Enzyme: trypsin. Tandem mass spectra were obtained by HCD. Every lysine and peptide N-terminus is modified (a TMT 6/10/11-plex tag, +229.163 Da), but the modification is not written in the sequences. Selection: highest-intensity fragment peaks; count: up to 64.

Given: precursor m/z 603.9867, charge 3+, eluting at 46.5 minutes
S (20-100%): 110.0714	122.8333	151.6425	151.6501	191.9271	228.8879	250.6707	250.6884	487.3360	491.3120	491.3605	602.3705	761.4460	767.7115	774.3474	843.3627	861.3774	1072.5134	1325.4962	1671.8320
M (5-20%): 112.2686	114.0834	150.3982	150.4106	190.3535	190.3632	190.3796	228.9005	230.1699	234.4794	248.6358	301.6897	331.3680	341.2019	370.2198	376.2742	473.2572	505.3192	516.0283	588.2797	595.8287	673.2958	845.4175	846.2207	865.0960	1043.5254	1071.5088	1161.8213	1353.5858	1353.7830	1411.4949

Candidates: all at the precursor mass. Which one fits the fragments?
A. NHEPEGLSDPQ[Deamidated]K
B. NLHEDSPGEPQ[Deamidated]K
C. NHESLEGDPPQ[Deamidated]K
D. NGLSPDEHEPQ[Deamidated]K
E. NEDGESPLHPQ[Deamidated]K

Answer: E
In terms of matched b and y ions, the counts are 4 for A, 4 for B, 4 for C, 4 for D and 10 for E.

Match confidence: 0.99
Peak identities:
m/z 110.0714: H immonium
m/z 602.3705: y3
m/z 861.3774: b6
m/z 774.3474: b5
m/z 843.3627: b6-H2O
m/z 1071.5088: b8
m/z 1043.5254: a8
m/z 505.3192: y2
m/z 370.2198: y4²⁺
m/z 588.2797: b3
m/z 301.6897: y3²⁺
m/z 230.1699: intact tag
m/z 376.2742: y1
m/z 473.2572: b2